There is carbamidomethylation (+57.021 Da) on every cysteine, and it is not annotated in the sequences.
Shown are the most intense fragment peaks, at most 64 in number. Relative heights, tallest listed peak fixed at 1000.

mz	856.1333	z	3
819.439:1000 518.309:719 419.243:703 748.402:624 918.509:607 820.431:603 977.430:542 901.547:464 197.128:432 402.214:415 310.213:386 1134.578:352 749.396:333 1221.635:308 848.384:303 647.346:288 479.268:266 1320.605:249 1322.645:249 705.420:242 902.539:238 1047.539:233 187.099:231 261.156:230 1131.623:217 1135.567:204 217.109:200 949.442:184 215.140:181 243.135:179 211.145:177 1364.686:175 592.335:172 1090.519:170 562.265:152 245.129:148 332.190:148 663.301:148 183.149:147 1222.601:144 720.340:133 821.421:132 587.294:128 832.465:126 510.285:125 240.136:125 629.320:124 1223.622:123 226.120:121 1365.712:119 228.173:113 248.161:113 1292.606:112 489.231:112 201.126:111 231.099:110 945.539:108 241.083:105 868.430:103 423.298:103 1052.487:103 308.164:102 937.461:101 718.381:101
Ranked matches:
  VKLTVSGFLGELTSSEVATEVPFR (near certain)
Calculated mass: 2565.3690 Da
Precursor error: +3.5 ppm
Explained intensity: 39%
Backbone bonds with an ion: 12 of 23
Measured neutral mass: 2565.378 Da
Residues whose order the peaks leave open: V1-K2, L3-E11, P22-R24
Peaks accounted for:
819.439:1000(y7) 518.309:719(y4) 419.243:703(y3) 748.402:624(y6) 918.509:607(y8) 820.431:603(unknown) 977.430:542(unknown) 901.547:464(unknown) 197.128:432(unknown) 402.214:415(y3-NH3) 310.213:386(unknown) 1134.578:352(y10) 749.396:333(unknown) 1221.635:308(y11) 848.384:303(unknown) 647.346:288(y5) 479.268:266(unknown) 1320.605:249(unknown) 1322.645:249(y12) 705.420:242(unknown) 902.539:238(unknown) 1047.539:233(y9) 187.099:231(unknown) 261.156:230(unknown) 1131.623:217(b11) 1135.567:204(unknown) 217.109:200(unknown) 949.442:184(unknown) 215.140:181(unknown) 243.135:179(unknown) 211.145:177(b2-NH3) 1364.686:175(unknown) 592.335:172(unknown) 1090.519:170(unknown) 562.265:152(unknown) 245.129:148(unknown) 332.190:148(unknown) 663.301:148(unknown) 183.149:147(unknown) 1222.601:144(unknown) 720.340:133(unknown) 821.421:132(unknown) 587.294:128(unknown) 832.465:126(unknown) 510.285:125(unknown) 240.136:125(unknown) 629.320:124(unknown) 1223.622:123(unknown) 226.120:121(unknown) 1365.712:119(unknown) 228.173:113(b2) 248.161:113(unknown) 1292.606:112(unknown) 489.231:112(unknown) 201.126:111(unknown) 231.099:110(unknown) 945.539:108(unknown) 241.083:105(unknown) 868.430:103(unknown) 423.298:103(unknown) 1052.487:103(unknown) 308.164:102(unknown) 937.461:101(unknown) 718.381:101(y13^2+)

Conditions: Species of origin: Mus musculus. Sample conditions: strain: C57BL/6J; material: retina; extract: global proteome (no glycan enrichment). Protease: trypsin. MS/MS acquired on LTQ Orbitrap Velos.